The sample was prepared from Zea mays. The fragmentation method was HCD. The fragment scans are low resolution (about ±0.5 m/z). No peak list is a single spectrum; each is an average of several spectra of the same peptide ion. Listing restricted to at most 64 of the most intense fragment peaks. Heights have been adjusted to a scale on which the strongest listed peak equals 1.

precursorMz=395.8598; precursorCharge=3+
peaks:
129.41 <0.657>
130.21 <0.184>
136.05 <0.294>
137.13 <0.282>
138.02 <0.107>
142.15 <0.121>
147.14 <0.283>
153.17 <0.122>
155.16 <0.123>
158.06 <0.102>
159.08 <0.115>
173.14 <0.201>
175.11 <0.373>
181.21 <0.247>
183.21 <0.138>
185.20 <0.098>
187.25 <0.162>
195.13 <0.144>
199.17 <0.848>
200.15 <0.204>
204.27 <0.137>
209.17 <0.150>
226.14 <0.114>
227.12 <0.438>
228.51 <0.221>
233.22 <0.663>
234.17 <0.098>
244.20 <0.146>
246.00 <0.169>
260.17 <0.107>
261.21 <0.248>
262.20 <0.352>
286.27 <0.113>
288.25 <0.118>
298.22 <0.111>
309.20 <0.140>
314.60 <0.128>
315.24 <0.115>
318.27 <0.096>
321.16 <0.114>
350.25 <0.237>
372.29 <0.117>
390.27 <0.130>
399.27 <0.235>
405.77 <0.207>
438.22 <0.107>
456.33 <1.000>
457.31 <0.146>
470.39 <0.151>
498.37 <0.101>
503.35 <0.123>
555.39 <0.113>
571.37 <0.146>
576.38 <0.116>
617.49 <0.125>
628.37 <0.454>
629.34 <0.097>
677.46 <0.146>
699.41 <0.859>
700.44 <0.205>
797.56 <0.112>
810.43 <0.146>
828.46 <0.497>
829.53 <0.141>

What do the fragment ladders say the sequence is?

The precursor is at m/z 395.8598, its charge is 3+, and its neutral mass is 1184.558 Da.

Start at 19.018 (water plus a proton) and follow the y series from the C-terminus:
y1 175.11: +156.09 = R
y2 262.20: +87.09 = S
y3 399.27: +137.07 = H
y4 456.33: +57.06 = G
y5 571.37: +115.04 = D
y6 628.37: +57.00 = G
y7 699.41: +71.04 = A
y8 828.46: +129.05 = E
From: last y ion; to: whole peptide (MH+); difference: 357.10 = a gap that this step does not resolve

Result: {357.10}EAGDGHSR, incomplete where a mass is shown.

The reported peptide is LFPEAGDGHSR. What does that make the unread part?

357.10 Da is LFP, whose residues add up to 357.205.
Whole peptide: calculated 1184.557 Da, measured 1184.558.

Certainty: almost certain
Ions assigned: 175.11 (y(1)) | 233.22 (a(2)) | 261.21 (b(2)) | 262.20 (y(2)) | 286.27 (y(5)^2+) | 350.25 (y(7)^2+) | 399.27 (y(3)) | 456.33 (y(4)) | 457.31 (y(4) iso1) | 571.37 (y(5)) | 628.37 (y(6)) | 629.34 (y(6) iso1) | 699.41 (y(7)) | 700.44 (y(7) iso1) | 828.46 (y(8)) | 829.53 (y(8) iso1)